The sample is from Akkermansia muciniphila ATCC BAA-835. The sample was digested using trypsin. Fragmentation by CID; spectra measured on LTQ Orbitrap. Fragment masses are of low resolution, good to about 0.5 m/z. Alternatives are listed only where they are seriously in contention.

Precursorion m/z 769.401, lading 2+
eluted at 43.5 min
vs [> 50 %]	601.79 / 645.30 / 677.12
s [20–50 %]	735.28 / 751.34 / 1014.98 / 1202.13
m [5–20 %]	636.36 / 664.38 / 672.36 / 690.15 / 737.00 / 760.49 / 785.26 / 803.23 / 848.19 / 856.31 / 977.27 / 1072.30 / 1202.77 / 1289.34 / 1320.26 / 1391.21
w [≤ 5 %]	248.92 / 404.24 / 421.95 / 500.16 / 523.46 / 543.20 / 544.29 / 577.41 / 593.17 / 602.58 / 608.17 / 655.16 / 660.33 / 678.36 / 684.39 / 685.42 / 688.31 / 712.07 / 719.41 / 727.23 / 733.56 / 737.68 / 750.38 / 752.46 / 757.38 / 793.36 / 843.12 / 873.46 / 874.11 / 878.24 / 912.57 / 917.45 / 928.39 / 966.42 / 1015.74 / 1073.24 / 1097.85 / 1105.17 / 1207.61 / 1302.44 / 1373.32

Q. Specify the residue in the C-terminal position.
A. Lysine, i.e. K.

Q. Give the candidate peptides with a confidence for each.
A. TFSPQEIASM[Oxidation]VLAK
Confidence in the match: confident

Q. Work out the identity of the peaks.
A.
248.92: b2
543.20: b5-H2O
601.79: y11++
636.36: y12-H2O++
645.30: y12++
664.38: y6
690.15: b6
735.28: y7
760.49: prec-H2O++
785.26: b7-H2O
803.23: b7
848.19: y8
856.31: b8-H2O
874.11: b8
977.27: y9
1289.34: y12
1302.44: b12-H2O
1320.26: b12
1391.21: b13